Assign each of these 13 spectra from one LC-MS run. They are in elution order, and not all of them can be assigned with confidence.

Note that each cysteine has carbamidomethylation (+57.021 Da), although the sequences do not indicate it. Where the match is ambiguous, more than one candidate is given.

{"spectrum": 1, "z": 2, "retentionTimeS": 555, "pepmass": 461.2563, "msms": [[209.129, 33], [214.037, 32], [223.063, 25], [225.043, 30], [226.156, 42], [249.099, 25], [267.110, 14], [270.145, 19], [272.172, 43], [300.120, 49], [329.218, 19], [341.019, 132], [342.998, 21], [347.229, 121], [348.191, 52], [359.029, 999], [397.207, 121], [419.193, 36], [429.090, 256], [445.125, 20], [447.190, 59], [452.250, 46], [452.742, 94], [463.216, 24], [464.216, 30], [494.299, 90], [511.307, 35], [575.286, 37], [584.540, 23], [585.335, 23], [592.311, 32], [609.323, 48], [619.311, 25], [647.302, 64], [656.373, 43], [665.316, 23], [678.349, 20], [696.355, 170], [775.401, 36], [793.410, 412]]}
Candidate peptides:
1) KPSDFK(+72.02)K (0.70)
2) KPSDFKK(+72.02) (0.05)
3) another sequence or form (0.25)
Too few site-determining ions to place the modification firmly.
Assigned peaks (best match):
* 209.129 = b2-NH3
* 226.156 = b2
* 300.120 = int. PSD
* 329.218 = y2-H2O
* 347.229 = y2
* 397.207 = y6++
* 447.190 = int. PSDF
* 452.250 = precursor-H2O++
* 452.742 = precursor-NH3++
* 463.216 = int. DFK(+72.02)
* 494.299 = y3
* 575.286 = b5
* 609.323 = y4
* 647.302 = int. PSDFK(+72.02)
* 678.349 = y5-H2O
* 696.355 = y5
* 775.401 = b6
* 793.410 = y6

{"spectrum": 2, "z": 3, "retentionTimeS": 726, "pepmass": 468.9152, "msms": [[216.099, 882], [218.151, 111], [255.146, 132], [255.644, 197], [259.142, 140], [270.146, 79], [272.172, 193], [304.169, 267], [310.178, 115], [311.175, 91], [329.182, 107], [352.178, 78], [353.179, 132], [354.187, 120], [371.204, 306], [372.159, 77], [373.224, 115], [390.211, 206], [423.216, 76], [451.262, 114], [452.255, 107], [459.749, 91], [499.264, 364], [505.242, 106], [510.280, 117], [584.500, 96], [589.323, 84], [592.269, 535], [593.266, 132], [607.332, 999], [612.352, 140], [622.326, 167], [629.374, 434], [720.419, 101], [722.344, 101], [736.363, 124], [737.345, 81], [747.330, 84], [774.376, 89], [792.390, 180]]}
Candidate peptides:
1) RVDQLK(+72.02)SDQSR via the M+1 peak (0.90)
Share of listed intensity explained: 25%
Assigned peaks:
* 371.204 = b3
* 390.211 = y3
* 499.264 = b4
* 505.242 = y4
* 592.269 = y5
* 612.352 = b5
* 774.376 = y6-H2O
* 792.390 = y6

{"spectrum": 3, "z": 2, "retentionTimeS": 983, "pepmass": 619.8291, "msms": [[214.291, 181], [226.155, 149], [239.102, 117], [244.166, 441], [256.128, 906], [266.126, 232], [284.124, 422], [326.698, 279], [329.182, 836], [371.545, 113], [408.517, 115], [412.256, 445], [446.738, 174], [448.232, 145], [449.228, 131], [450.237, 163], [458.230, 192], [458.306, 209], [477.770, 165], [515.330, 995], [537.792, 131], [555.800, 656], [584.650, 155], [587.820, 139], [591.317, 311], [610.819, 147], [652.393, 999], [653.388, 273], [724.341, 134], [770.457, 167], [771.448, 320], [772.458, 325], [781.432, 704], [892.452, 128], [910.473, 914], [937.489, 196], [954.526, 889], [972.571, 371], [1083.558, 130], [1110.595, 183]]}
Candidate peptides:
1) GAK(+72.02)EEHGGLIR (0.75)
2) another sequence or form (0.25)
Assigned peaks:
* 326.698 = y6++
* 329.182 = b3
* 446.738 = y8-H2O++
* 458.306 = y4
* 515.330 = y5
* 555.800 = y9++
* 591.317 = y10++
* 610.819 = precursor-H2O++
* 652.393 = y6
* 781.432 = y7
* 910.473 = y8
* 1110.595 = y9

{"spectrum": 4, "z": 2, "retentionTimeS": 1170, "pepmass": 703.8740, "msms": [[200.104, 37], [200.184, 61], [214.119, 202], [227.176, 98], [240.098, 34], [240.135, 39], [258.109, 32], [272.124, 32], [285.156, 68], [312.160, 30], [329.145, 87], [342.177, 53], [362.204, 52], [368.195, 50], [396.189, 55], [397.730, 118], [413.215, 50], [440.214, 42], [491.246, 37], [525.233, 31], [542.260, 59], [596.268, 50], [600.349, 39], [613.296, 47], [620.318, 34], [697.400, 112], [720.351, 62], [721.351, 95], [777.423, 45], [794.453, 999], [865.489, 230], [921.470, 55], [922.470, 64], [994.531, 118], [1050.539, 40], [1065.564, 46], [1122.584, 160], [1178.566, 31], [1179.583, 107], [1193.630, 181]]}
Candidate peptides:
1) NVAGAEAPPPQK(+72.02)R (0.90)
Share of listed intensity explained: 76%
Assigned peaks:
* 200.104 = int. AGA
* 214.119 = b2
* 240.098 = int. GAE-H2O
* 258.109 = int. GAE
* 272.124 = int. AEA
* 285.156 = b3
* 329.145 = int. AGAE
* 342.177 = b4
* 396.189 = b5-NH3
* 397.730 = y6++
* 413.215 = b5
* 525.233 = b6-NH3
* 542.260 = b6
* 596.268 = b7-NH3
* 600.349 = y4
* 613.296 = b7
* 697.400 = y5
* 777.423 = y6-NH3
* 794.453 = y6
* 865.489 = y7
* 994.531 = y8
* 1065.564 = y9
* 1122.584 = y10
* 1193.630 = y11

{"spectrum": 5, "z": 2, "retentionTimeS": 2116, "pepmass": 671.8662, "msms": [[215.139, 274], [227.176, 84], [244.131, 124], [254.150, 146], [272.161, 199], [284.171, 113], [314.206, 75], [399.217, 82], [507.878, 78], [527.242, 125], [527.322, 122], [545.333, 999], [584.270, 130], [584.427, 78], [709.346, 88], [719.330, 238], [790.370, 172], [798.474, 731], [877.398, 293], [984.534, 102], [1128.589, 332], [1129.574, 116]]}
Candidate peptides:
1) TIGSGEPGVPTK(+72.02)K (0.40)
2) another sequence or form (0.60)
Assigned peaks:
* 215.139 = b2
* 254.150 = b3-H2O
* 272.161 = b3
* 527.242 = b6-H2O
* 527.322 = y4-H2O
* 545.333 = y4
* 798.474 = y7
* 984.534 = y9
* 1128.589 = y11

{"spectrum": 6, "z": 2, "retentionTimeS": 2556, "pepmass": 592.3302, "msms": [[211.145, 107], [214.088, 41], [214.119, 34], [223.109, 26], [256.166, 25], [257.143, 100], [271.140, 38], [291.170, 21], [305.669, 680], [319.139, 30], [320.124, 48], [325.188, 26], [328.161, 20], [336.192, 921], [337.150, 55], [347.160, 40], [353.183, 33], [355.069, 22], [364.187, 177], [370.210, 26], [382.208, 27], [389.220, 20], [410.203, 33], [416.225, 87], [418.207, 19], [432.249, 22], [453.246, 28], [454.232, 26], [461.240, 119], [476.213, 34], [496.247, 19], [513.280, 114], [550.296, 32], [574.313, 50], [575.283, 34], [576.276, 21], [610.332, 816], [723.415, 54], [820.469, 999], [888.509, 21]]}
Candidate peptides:
1) K(+72.02)YPLPPPSGR (0.75)
2) another sequence or form (0.25)
Assigned peaks:
* 211.145 = int. PL
* 257.143 = y5++
* 305.669 = y6++
* 336.192 = b5++
* 347.160 = b2-NH3
* 364.187 = b2
* 416.225 = y4
* 461.240 = b3
* 496.247 = y5-NH3
* 513.280 = y5
* 610.332 = y6
* 723.415 = y7
* 820.469 = y8

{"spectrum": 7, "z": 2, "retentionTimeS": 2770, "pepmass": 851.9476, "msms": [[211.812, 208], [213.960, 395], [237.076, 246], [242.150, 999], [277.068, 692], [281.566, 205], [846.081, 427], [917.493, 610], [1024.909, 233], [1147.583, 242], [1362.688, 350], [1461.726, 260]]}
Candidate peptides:
1) LQVSQTEPAK(+72.02)SDLSK (0.30)
2) another sequence or form (0.70)
Assigned peaks:
* 242.150 = b2
* 917.493 = y8
* 1147.583 = y10

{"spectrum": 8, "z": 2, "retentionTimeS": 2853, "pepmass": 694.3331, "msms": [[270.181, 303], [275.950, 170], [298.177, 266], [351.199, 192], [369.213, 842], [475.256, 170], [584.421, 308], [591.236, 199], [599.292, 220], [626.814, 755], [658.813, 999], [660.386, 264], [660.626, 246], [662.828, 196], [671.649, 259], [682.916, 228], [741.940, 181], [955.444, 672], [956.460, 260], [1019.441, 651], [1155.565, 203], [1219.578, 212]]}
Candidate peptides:
1) APK(+72.02)SGFEGM(+15.99)FTK (0.40)
2) another sequence or form (0.60)
Assigned peaks:
* 351.199 = b3-H2O
* 369.213 = b3
* 599.292 = y5
* 626.814 = y11-CH4SO++
* 658.813 = y11++
* 1019.441 = y9
* 1155.565 = y10-CH4SO
* 1219.578 = y10

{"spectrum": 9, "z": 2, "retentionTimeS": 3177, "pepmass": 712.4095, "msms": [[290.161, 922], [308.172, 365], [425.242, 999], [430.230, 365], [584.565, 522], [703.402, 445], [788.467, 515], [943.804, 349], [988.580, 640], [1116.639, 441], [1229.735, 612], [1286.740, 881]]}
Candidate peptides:
1) HGLQSLGK(+72.02)VGISR (0.35)
2) another sequence or form (0.65)
Assigned peaks:
* 290.161 = b3-H2O
* 308.172 = b3
* 703.402 = precursor-H2O++
* 788.467 = y7
* 988.580 = y9
* 1116.639 = y10
* 1229.735 = y11
* 1286.740 = y12

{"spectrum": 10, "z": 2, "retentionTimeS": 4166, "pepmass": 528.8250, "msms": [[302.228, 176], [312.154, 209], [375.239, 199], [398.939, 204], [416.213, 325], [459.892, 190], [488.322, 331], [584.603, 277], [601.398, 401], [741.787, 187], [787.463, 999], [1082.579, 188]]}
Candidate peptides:
1) GLVGEIIK(+72.02)R (0.75)
2) another sequence or form (0.25)
Assigned peaks:
* 375.239 = y2
* 488.322 = y3
* 601.398 = y4
* 787.463 = y6

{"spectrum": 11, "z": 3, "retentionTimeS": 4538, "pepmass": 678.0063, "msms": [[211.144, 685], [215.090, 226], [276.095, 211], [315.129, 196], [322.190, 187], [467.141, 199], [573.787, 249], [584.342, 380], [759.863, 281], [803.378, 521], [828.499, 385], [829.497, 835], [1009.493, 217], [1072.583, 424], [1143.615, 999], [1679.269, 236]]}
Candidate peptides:
1) EALLSSAVDHGSDEVK(+72.02)FR (0.35)
2) another sequence or form (0.65)
Assigned peaks:
* 322.190 = y2
* 573.787 = y9++
* 759.863 = y13++
* 803.378 = y14++
* 1009.493 = y8

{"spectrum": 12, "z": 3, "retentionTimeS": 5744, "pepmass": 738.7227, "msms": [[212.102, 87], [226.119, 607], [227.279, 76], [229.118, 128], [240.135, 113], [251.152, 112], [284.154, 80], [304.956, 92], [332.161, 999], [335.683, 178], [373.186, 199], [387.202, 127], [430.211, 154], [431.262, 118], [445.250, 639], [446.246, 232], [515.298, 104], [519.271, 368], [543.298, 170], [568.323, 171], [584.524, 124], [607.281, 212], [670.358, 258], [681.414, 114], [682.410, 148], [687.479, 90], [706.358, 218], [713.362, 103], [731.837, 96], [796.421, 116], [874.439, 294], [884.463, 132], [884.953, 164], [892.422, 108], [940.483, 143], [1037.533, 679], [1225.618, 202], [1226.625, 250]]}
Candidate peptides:
1) MK(+72.02)LPQFGISTPGSDLHVNAK via the M+2 peak (0.90)
Share of listed intensity explained: 74%
Assigned peaks:
* 226.119 = int. PQ
* 229.118 = int. DL
* 251.152 = int. LH
* 332.161 = b2
* 335.683 = b5++
* 373.186 = int. PQF
* 430.211 = int. PQFG
* 431.262 = y4
* 445.250 = b3
* 519.271 = y10++
* 568.323 = y5
* 607.281 = int. PGSDLH
* 670.358 = b5
* 681.414 = y6
* 796.421 = y7
* 874.439 = b7
* 884.463 = y17++
* 940.483 = y9
* 1037.533 = y10
* 1225.618 = y12
* 1226.625 = y12 iso1

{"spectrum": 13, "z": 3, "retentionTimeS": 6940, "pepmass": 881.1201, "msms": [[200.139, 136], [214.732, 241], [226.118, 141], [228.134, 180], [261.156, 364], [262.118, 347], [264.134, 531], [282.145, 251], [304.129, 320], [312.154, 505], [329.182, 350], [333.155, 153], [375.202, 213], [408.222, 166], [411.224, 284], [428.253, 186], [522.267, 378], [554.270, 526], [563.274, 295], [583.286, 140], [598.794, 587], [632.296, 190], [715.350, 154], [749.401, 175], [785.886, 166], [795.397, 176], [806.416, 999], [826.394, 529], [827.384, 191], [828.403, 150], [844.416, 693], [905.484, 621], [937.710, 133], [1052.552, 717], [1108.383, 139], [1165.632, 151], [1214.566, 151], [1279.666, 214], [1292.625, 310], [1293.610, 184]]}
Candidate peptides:
1) QK(+72.02)VEGTEPTTAFNLFVGNLNFNK via the M+1 peak (0.90)
Share of listed intensity explained: 72%
Assigned peaks:
* 200.139 = int. NL-CO
* 228.134 = int. NL
* 261.156 = y2
* 262.118 = int. FN
* 312.154 = b2-NH3
* 329.182 = b2
* 333.155 = int. AFN
* 375.202 = y6++
* 408.222 = y3
* 411.224 = b3-NH3
* 428.253 = b3
* 522.267 = y4
* 563.274 = b10-H2O++
* 598.794 = b11-H2O++
* 715.350 = b6
* 749.401 = y6
* 785.886 = b14-H2O++
* 806.416 = y7
* 826.394 = b7-H2O
* 827.384 = b7-NH3
* 844.416 = b7
* 905.484 = y8
* 1052.552 = y9
* 1165.632 = y10
* 1214.566 = b11
* 1279.666 = y11

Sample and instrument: Sample organism: Homo sapiens. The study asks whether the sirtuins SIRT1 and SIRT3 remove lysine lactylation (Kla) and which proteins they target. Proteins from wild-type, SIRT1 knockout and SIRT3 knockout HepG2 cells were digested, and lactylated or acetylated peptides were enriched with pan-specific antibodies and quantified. The sample: strain: HepG2; material: cells; health: hepatoblastoma; genotype: SIRT1 knockout; extract: lysine lactylation peptide enrichment (pan anti-Kla). Proteolysis was carried out with trypsin. For these measurements the instrument was Q Exactive HF and fragmentation was done by HCD.